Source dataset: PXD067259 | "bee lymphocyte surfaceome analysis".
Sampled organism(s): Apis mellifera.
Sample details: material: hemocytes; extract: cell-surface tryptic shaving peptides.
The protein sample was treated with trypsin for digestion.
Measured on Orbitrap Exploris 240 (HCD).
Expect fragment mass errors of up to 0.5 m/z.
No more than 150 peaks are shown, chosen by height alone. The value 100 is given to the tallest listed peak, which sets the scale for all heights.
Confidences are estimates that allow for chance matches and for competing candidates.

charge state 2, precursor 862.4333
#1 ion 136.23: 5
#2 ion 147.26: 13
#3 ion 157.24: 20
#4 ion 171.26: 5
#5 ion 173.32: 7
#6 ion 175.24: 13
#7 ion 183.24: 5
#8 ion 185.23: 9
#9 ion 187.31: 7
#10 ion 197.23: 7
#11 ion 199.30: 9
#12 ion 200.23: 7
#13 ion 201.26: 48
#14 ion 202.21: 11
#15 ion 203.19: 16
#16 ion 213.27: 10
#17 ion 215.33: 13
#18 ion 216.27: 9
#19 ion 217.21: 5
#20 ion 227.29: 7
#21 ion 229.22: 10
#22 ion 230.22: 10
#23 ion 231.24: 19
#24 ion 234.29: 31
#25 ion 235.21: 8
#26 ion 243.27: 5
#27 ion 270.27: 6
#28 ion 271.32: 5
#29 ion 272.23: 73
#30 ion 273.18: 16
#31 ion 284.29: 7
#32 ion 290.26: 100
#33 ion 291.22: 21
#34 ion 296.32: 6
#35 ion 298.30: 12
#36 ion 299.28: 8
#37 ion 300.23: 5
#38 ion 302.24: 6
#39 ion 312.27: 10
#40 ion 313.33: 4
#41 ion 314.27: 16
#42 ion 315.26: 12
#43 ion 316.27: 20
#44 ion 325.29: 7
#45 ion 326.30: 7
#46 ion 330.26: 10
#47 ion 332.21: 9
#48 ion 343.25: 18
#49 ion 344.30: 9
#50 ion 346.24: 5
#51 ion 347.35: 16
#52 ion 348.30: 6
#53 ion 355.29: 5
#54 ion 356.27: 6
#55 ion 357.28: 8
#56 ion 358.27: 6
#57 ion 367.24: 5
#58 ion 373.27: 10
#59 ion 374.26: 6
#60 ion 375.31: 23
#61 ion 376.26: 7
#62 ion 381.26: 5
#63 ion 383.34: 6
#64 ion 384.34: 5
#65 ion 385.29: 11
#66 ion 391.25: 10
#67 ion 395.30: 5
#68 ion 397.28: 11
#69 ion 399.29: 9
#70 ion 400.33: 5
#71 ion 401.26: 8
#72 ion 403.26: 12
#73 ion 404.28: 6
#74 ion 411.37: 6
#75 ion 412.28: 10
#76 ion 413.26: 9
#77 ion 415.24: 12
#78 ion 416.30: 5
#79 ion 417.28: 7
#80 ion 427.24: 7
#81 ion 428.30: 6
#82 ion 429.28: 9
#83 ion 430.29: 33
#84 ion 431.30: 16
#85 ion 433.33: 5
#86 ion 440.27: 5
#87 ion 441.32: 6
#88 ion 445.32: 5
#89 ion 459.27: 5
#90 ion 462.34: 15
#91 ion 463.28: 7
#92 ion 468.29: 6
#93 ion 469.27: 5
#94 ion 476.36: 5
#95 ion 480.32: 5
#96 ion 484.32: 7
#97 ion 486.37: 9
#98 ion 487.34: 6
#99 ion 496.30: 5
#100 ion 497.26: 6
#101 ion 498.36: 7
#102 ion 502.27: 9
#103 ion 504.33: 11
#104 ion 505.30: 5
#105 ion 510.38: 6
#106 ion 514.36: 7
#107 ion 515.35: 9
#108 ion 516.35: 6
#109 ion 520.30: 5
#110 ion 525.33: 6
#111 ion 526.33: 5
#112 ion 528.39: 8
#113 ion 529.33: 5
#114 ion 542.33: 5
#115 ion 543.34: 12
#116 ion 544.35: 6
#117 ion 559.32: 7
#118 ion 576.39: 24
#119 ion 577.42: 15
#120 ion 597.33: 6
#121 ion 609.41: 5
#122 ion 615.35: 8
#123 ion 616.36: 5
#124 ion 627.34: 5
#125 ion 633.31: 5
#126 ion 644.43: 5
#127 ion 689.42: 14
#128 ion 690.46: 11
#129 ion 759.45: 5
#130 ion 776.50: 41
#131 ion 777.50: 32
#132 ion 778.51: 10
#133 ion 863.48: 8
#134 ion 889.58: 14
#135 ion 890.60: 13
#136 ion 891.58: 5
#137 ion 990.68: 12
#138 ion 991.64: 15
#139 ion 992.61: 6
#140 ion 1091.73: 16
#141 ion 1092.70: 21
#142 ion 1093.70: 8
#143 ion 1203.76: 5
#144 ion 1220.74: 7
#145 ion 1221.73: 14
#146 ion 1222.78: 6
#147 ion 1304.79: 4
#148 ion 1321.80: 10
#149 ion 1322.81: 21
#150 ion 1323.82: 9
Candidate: SSDITETTISLNDISK
Estimated probability: 0.99
Monoisotopic mass: 1722.8523 Da | Precursor error: -0.2 ppm | Cleavages seen: 14 of 15 | Protein: Hemocytin isoform X1 (LOC411597, A0A7M7GRN2) | Location: 28-43 | Protein's organism: Apis mellifera | Precursor neutral mass: 1722.852 Da
Assigned peaks: 147.26 is y1 | 157.24 is b2-H2O | 175.24 is b2 | 234.29 is y2 | 272.23 is b3-H2O | 290.26 is b3 | 330.26 is y3-NH3 | 347.35 is y3 | 375.31 is a4 | 385.29 is b4-H2O | 403.26 is b4 | 462.34 is y4 | 476.36 is a5 | 486.37 is b5-H2O | 504.33 is b5 | 576.39 is y5 | 615.35 is b6-H2O | 633.31 is b6 | 689.42 is y6 | 759.45 is y7-NH3 | 776.50 is y7 | 889.58 is y8 | 990.68 is y9 | 1091.73 is y10 | 1203.76 is y11-NH3 | 1220.74 is y11 | 1304.79 is y12-NH3 | 1321.80 is y12